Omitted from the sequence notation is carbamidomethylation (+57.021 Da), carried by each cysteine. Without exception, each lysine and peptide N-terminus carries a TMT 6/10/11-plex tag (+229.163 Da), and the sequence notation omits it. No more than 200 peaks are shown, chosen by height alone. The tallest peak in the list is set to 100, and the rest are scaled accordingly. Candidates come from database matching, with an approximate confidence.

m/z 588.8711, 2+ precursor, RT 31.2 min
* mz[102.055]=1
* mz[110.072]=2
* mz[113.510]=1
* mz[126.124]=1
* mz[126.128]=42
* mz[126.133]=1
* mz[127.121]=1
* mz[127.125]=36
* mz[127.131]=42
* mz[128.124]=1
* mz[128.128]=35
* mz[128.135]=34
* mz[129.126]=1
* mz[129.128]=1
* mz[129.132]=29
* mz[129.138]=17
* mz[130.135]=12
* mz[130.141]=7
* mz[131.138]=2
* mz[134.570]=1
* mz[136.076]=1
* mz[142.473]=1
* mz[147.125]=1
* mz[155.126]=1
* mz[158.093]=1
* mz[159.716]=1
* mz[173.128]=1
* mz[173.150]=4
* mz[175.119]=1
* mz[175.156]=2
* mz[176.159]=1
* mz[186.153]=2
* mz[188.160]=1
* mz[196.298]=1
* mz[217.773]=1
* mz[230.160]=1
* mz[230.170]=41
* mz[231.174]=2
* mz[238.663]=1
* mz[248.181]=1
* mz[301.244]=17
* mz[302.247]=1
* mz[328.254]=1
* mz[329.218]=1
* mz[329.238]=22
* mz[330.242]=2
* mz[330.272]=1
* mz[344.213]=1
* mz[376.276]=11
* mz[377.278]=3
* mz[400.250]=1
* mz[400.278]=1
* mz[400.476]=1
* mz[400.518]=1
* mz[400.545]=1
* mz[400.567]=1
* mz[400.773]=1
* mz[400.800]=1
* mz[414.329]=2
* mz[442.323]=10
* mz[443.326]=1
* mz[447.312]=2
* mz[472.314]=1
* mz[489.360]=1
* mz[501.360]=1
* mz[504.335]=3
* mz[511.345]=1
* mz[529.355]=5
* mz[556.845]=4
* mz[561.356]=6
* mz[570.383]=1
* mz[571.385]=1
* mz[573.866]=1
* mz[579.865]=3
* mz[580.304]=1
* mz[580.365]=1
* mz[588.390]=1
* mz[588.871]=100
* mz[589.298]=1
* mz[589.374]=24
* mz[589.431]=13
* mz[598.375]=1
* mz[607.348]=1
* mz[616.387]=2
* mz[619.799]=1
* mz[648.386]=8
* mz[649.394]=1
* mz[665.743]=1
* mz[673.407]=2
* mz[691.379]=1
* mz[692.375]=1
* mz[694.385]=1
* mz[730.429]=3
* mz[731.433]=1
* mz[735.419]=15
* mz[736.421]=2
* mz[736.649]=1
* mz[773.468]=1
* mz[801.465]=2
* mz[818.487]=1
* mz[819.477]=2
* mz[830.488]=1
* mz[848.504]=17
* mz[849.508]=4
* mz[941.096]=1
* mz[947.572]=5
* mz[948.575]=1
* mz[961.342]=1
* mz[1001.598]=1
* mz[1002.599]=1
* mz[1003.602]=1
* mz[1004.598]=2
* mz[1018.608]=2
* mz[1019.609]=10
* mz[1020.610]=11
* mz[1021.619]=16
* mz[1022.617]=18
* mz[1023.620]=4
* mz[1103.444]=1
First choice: VLSSGGAK
Estimated confidence: 99%
PTMs: only the fixed ones
Calculated monoisotopic mass: 1175.7280 Da
Mass error: -0.3 ppm
Bond coverage: 7 of 7
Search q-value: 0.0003
Neutral mass: 1175.728 Da
Ion assignments: 376.276: y1 | 447.312: y2 | 504.335: y3 | 561.356: y4 | 648.386: y5 | 735.419: y6 | 848.504: y7 | 329.238: b1 | 442.323: b2 | 529.355: b3 | 616.387: b4 | 673.407: b5 | 730.429: b6 | 801.465: b7 | 830.488: y7-18 | 511.345: b3-18 | 598.375: b4-18 | 301.244: a1 | 414.329: a2 | 501.360: a3 | 588.390: a4 | 773.468: a7 | 579.865: parent-18^2+ | 588.871: parent^2+ | 230.170: whole tag | 126.124: tag reporter | 126.128: tag reporter | 126.133: tag reporter | 127.121: tag reporter | 127.125: tag reporter | 127.131: tag reporter | 128.124: tag reporter | 128.128: tag reporter | 128.135: tag reporter | 129.126: tag reporter | 129.128: tag reporter | 129.132: tag reporter | 129.138: tag reporter | 130.135: tag reporter | 130.141: tag reporter | 131.138: tag reporter | 231.174: whole tag 13C | 302.247: a1 13C | 330.242: b1 13C | 377.278: y1 13C | 443.326: b2 13C | 580.365: parent-18^2+ 13C | 589.374: parent^2+ 13C | 649.394: y5 13C | 731.433: b6 13C | 736.421: y6 13C | 849.508: y7 13C

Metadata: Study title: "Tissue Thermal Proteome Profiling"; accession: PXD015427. The sample originates from Rattus norvegicus. Protease: trypsin. Fragmentation: HCD; instrument: Q Exactive.